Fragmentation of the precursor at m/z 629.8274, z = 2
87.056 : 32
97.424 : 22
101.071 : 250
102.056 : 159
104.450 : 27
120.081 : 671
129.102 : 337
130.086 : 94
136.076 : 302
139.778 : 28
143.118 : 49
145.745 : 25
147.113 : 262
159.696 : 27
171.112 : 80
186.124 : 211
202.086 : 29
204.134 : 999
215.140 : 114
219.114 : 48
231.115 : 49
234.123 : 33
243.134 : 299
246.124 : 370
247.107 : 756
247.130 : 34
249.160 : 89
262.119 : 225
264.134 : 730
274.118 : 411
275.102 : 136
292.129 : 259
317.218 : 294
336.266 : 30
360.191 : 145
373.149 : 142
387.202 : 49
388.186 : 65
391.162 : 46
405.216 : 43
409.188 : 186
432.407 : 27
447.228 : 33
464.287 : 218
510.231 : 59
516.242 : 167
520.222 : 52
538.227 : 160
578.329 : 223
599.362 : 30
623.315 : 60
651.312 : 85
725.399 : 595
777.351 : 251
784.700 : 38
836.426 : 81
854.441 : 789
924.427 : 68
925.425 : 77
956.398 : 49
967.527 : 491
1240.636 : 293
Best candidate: QYIEFNFLGK
Certainty: 99%
Explained intensity: 80%; Bond coverage: 8 of 9; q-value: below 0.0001; Source protein: DNA topoisomerase 1 (topoI, A0A060HQD6); Residues: 321-330; Species: Nitrososphaera viennensis; Observed mass: 1257.640 Da; Residues the ladder does not order: Q1-Y2
Peak identities:
  204.13 y_2
  854.44 y_7
  264.13 a_2
  120.08 imm F
  725.40 y_6
  967.53 y_8
  274.12 b_2-H2O
  129.10 y_1-H2O
  136.08 imm Y
  243.13 int. IE
  317.22 y_3
  147.11 y_1
  292.13 b_2
  777.35 b_6-H2O
  101.07 a_1
  262.12 int. FN
  578.33 y_5
  464.29 y_4
  186.12 y_2-H2O
  409.19 int. FNF
  516.24 b_4-H2O
  538.23 int. EFNF
  102.06 imm E
  373.15 int. EFN-H2O
  275.10 b_2-NH3
  215.14 int. IE-CO
  130.09 y_1-NH3
  836.43 y_7-H2O
  171.11 int. LG
  925.43 b_7-H2O+i
  924.43 b_7-H2O
  388.19 b_3-NH3
  387.20 b_3-H2O
  143.12 int. LG-CO
  391.16 int. EFN
  405.22 b_3
  234.12 int. FN-CO
  87.06 imm N

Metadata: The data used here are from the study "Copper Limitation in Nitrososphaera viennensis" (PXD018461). The sample was obtained from Nitrososphaera viennensis EN76. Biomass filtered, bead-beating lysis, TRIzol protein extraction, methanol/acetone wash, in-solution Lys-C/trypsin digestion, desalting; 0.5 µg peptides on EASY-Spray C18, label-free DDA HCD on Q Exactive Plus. Experimental condition: strain: EN76; material: cells; treatment: copper limitation (TETA chelator); time: 13 days; extract: TRIzol protein extract. Protease: trypsin. Acquisition was done on Q Exactive Plus. Where isotope peaks gave a fragment's charge, it was converted to its singly charged m/z.